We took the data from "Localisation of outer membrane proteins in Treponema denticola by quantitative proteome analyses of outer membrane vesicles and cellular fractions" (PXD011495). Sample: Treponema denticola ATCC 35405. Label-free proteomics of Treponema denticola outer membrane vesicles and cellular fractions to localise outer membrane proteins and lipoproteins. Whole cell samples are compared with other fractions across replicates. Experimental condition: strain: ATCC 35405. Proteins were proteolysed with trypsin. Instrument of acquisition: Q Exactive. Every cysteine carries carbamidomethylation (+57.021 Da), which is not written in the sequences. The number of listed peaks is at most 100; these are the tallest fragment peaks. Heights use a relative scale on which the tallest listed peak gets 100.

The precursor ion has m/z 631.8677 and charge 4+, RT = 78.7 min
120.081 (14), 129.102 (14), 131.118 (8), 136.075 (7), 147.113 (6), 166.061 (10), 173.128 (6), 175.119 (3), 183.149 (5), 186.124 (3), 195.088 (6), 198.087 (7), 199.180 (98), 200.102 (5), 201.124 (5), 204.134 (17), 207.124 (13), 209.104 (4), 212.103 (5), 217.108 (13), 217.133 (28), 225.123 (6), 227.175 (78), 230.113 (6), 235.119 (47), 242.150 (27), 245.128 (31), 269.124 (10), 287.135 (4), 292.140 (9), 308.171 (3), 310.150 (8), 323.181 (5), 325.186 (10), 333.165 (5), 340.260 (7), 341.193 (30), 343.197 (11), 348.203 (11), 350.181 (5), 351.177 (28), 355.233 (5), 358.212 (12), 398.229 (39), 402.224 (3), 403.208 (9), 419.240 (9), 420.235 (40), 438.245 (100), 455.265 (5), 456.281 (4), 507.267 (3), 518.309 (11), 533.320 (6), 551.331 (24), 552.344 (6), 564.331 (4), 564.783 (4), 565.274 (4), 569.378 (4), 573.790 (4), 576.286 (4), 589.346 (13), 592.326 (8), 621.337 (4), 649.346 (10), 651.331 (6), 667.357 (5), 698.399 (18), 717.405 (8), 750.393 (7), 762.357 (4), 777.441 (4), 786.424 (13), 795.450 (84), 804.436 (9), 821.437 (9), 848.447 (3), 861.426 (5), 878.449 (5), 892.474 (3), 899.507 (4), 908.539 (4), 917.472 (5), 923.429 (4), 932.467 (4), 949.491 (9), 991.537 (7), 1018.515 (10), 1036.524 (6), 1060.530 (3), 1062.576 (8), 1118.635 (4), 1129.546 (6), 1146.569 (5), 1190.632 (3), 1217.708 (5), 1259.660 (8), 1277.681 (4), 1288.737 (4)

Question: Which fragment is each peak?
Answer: 120.081 imm F; 129.102 y1-H2O; 147.113 y1; 173.128 internal SL-CO; 186.124 y2-H2O; 195.088 internal HG; 199.180 a2; 200.102 internal AQ; 201.124 internal SL; 204.134 y2; 207.124 internal PH-CO; 209.104 internal HA; 212.103 internal QT-H2O; 217.133 internal PF-CO; 227.175 b2; 230.113 internal QT; 235.119 internal PH; 242.150 internal IQ; 245.128 internal PF; 269.124 internal AQS-H2O; 287.135 internal AQS; 292.140 internal PHG; 308.171 internal HAV; 323.181 y3-H2O; 325.186 internal IQT-H2O; 340.260 b3; 341.193 y3; 343.197 internal IQT; 348.203 internal PIH; 355.233 internal IIQ; 358.212 internal IPF; 398.229 y7^2; 419.240 internal PIHA; 420.235 y4-H2O; 438.245 y4; 455.265 internal PFLP; 456.281 internal IIQT; 518.309 internal PIHAV; 551.331 y5; 552.344 b5-NH3; 589.346 internal PIHAVA; 592.326 internal PFLPH; 649.346 internal PFLPHG; 698.399 y6; 795.450 y7; 908.539 y8; 1118.635 b10; 1217.708 b11; 1288.737 b12

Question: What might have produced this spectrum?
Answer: IIIQTMPIHAVAQSLIPFLPHGK
Confidence: 99%